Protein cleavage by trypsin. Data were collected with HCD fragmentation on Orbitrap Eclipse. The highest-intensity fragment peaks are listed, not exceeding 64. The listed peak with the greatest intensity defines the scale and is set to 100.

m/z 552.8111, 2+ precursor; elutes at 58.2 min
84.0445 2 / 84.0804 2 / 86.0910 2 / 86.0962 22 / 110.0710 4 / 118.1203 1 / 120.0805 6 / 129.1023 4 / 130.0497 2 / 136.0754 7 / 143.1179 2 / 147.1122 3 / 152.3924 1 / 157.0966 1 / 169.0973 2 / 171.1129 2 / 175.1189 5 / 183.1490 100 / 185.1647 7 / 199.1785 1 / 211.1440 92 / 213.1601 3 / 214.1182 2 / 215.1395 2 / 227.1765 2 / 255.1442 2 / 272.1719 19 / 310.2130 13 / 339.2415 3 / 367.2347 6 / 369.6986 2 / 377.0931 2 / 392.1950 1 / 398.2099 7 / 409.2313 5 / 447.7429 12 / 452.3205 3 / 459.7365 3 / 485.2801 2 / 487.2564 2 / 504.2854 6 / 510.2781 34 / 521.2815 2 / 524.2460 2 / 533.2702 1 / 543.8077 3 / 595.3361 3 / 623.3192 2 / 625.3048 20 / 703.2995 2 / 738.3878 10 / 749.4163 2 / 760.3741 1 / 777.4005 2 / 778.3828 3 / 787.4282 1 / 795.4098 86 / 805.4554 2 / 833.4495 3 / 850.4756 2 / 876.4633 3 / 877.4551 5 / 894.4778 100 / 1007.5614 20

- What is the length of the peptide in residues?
  Number of residues: 10.

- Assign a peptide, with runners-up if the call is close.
  PLVGLDTHPR [very strong]

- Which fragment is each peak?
  y1+ +R 175.1189
y2+ +P 272.1719
y3+ +H 409.2313
y4+ +T 510.2781
y5+ +D 625.3048
y6+ +L 738.3878
y6++ 369.6986
y7+ +G 795.4098
y7++ 398.2099
y8+ +V 894.4778
y8++ 447.7429
y9+ +L 1007.5614
y9++ 504.2854
b2+ +PL 211.1440
b3+ +V 310.2130
b4+ +G 367.2347
b8+ 833.4495
y2-NH3+ 255.1442
y7-H2O+ 777.4005
y7-NH3+ 778.3828
y8-H2O+ 876.4633
y8-NH3+ 877.4551
a2+ 183.1490
a4+ 339.2415
a8+ 805.4554
prec-H2O++ 543.8077
int(VG-CO) 129.1023
int(GL-CO) 143.1179
int(VG) 157.0966
int(GL) 171.1129
int(LV-CO) 185.1647
int(LV) 213.1601
L/I immonium 86.0962
H immonium 110.0710